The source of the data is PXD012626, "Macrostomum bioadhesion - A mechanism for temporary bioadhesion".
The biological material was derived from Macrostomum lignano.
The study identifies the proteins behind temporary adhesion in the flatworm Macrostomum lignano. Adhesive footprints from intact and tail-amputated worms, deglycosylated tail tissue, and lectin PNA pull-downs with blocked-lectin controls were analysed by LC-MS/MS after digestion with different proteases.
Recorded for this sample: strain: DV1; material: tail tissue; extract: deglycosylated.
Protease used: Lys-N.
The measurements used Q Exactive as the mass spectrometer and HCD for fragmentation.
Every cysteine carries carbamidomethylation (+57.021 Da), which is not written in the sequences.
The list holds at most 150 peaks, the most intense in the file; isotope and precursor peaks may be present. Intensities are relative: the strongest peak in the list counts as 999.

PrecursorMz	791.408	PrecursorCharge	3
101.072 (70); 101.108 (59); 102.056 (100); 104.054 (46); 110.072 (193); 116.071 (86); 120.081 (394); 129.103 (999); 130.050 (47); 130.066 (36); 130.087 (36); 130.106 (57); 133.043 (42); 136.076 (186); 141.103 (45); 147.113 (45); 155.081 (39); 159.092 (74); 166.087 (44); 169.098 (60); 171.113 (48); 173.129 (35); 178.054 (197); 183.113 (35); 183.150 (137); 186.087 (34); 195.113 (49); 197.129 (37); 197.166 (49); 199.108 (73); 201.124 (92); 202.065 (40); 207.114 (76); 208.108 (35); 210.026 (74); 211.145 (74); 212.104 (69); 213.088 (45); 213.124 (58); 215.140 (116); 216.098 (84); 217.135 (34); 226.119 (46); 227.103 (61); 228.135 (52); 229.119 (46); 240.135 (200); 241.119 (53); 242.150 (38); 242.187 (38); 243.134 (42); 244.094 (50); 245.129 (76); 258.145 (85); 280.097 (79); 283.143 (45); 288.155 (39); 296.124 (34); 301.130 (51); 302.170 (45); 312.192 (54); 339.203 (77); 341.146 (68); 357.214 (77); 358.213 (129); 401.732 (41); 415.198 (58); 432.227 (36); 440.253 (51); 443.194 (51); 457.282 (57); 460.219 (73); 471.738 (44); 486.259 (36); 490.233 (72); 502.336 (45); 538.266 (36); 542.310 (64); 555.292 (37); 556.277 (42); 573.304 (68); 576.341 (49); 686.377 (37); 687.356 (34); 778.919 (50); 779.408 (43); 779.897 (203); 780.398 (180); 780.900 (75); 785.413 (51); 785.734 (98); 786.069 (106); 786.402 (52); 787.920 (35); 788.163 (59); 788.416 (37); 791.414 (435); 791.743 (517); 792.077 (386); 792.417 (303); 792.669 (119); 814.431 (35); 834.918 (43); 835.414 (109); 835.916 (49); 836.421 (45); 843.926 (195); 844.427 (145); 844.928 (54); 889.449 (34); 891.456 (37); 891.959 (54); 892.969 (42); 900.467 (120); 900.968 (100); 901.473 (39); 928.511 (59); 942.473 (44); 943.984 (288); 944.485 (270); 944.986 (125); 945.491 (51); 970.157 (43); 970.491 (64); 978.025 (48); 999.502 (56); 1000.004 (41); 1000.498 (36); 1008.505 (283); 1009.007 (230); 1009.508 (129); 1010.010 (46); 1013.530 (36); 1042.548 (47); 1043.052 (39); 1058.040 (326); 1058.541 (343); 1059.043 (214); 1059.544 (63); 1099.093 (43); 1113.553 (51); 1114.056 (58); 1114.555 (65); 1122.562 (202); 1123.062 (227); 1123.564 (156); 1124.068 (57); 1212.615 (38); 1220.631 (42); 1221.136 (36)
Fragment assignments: 358.213: y6++; 401.732: y7++ +S; 687.356: y12++; 779.897: y14++ +GQ; 843.926: y15++ +Q; 900.467: y16++ +L; 943.984: y17++ +S; 1008.505: y18++ +E; 1058.040: y19++ +V; 1122.562: y20++ +E; 258.145: b2 +KE; 357.214: b3 +V; 486.259: b4 +E; 686.377: b6 +SL; 814.431: b7 +Q; 130.050: y1-H2O; 834.918: y15-H2O++; 835.414: y15-NH3++; 891.456: y16-H2O++; 891.959: y16-NH3++; 240.135: b2-H2O; 241.119: b2-NH3; 339.203: b3-H2O; 101.108: a1; 785.734: p-NH3+++; 101.072: Imm-Q; 102.056: Imm-E; 780.398: y14++ isotope; 780.900: y14++ 2nd isotope; 786.069: p-NH3+++ isotope; 786.402: p-NH3+++ 2nd isotope; 835.916: y15-NH3++ isotope; 836.421: y15-NH3++ 2nd isotope; 844.427: y15++ isotope; 844.928: y15++ 2nd isotope; 900.968: y16++ isotope; 901.473: y16++ 2nd isotope; 944.485: y17++ isotope; 944.986: y17++ 2nd isotope; 945.491: y17++ 3rd isotope; 1009.007: y18++ isotope; 1009.508: y18++ 2nd isotope; 1010.010: y18++ 3rd isotope; 1058.541: y19++ isotope; 1059.043: y19++ 2nd isotope; 1059.544: y19++ 3rd isotope; 1123.062: y20++ isotope; 1123.564: y20++ 2nd isotope; 1124.068: y20++ 3rd isotope
What it could be:
1) KEVESLQGQLEEAESRALRAE: near certain, 99%
PTMs: none
Calculated mass: 2371.1979 Da
Intensity explained: 41%
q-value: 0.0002
Protein match: Paramyosin (A0A1I8G9D9)
Species: Macrostomum lignano
Order taken from the database: G8-Q9, L10-E14, R16-E21